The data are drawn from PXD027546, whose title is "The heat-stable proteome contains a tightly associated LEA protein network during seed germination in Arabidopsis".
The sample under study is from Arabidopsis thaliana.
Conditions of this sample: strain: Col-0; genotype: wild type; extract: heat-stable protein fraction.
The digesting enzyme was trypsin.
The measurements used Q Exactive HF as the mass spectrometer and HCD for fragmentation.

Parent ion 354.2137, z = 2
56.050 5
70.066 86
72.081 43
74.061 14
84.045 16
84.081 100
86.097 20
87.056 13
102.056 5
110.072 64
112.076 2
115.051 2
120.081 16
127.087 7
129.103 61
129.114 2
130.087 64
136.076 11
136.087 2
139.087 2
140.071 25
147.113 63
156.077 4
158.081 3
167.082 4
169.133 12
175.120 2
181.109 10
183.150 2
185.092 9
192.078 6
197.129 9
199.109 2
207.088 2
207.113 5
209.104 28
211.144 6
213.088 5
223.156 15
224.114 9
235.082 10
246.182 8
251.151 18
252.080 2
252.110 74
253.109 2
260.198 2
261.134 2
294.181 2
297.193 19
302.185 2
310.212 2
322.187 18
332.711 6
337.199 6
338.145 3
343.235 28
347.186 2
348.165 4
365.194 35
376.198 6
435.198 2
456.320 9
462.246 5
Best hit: GGHPVLK - toss-up
Annotated peaks:
* 70.066 = P immonium
* 72.081 = V immonium
* 84.081 = K-NH3 immonium
* 86.097 = L/I immonium
* 87.056 = a2
* 110.072 = H immonium
* 115.051 = b2
* 129.103 = y1-H2O
* 130.087 = y1-NH3
* 147.113 = y1
* 169.133 = internal-PV-CO
* 197.129 = internal-PV
* 224.114 = a3
* 252.110 = b3
* 260.198 = y2
* 297.193 = y5++
* 310.212 = internal-PVL
* 456.320 = y4